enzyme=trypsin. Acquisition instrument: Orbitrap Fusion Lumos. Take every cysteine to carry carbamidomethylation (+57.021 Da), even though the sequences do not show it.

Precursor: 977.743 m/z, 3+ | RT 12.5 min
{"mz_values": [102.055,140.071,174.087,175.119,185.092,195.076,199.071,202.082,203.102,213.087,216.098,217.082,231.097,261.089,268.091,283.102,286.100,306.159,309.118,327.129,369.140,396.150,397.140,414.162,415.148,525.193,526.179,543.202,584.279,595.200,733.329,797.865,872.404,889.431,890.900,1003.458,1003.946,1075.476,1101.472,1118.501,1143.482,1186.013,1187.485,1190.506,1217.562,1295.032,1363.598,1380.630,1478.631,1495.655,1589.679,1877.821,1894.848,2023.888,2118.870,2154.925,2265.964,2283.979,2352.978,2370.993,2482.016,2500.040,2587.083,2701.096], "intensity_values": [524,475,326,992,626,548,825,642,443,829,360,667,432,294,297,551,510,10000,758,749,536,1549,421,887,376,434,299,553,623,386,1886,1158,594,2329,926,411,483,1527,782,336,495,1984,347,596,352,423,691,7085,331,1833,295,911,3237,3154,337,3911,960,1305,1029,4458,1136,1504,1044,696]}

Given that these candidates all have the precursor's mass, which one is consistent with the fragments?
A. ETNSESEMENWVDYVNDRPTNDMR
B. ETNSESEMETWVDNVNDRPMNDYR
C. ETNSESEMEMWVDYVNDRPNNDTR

A. The counts of b and y ions that match are 20 for A, 11 for B and 11 for C.

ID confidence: 99%
Fragment assignments:
- 102.055: a1
- 174.087: internal NS-CO
- 175.119: y1
- 199.071: internal SE-H2O
- 202.082: internal NS
- 203.102: a2
- 213.087: b2-H2O
- 216.098: internal TN
- 217.082: internal SE
- 231.097: b2
- 261.089: internal EM
- 306.159: y2
- 327.129: b3-H2O
- 414.162: b4-H2O
- 415.148: b4-NH3
- 543.202: b5-H2O
- 733.329: y6
- 797.865: y13++
- 872.404: y7-NH3
- 889.431: y7
- 890.900: y14++
- 1003.946: y16-NH3++
- 1101.472: y9-NH3
- 1118.501: y9
- 1186.013: y19++
- 1217.562: y10
- 1363.598: y11-NH3
- 1380.630: y11
- 1478.631: y12-NH3
- 1495.655: y12
- 1877.821: y15-NH3
- 1894.848: y15
- 2023.888: y16
- 2154.925: y17
- 2265.964: y18-H2O
- 2283.979: y18
- 2352.978: y19-H2O
- 2370.993: y19
- 2482.016: y20-H2O
- 2500.040: y20
- 2587.083: y21
- 2701.096: y22